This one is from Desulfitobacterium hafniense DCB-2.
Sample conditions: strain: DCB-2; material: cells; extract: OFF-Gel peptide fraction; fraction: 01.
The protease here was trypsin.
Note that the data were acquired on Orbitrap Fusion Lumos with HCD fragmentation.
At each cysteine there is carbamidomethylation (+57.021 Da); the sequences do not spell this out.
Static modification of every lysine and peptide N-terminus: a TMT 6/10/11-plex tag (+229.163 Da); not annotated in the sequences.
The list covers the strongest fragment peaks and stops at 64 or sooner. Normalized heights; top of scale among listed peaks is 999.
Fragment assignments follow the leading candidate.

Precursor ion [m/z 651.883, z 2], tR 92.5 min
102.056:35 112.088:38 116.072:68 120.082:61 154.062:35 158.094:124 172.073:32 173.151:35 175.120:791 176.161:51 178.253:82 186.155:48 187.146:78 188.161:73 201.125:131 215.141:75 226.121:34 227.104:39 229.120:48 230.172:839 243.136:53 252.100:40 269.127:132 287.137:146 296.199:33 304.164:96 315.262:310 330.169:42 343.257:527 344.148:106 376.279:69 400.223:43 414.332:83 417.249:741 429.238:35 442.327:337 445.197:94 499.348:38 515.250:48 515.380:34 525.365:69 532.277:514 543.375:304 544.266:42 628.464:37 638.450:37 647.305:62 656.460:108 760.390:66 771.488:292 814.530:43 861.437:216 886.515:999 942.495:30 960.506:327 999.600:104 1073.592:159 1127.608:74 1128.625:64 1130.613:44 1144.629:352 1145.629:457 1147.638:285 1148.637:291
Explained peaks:
y1: 175.12
y2: 304.16
y3: 417.25
y4: 532.28
y5: 647.31
y6: 760.39
y7: 861.44
y8: 960.51
b1: 343.26
b2: 442.33
b3: 543.38
b4: 656.46
b5: 771.49
b6: 886.52
b7: 999.60
y1-NH3: 158.09
y2-NH3: 287.14
y3-NH3: 400.22
y4-NH3: 515.25
y8-H2O: 942.50
b3-H2O: 525.37
b4-H2O: 638.45
a1: 315.26
a2: 414.33
a3: 515.38
a4: 628.46
int. TL-CO: 187.15
int. VT: 201.13
int. TL: 215.14
int. LD: 229.12
int. IE: 243.14
int. TLD: 330.17
int. LDD: 344.15
int. VTLD: 429.24
int. TLDD: 445.20
imm. E: 102.06
imm. R-NH3: 112.09
intact tag: 230.17
Likeliest peptide: LVTLDDIER - 0.99
Calculated mass: 1301.7394 Da
Share of listed intensity explained: 75%
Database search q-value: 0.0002
Species: Desulfitobacterium hafniense
Observed mass: 1301.751 Da
Order not fixed by the main ion series: none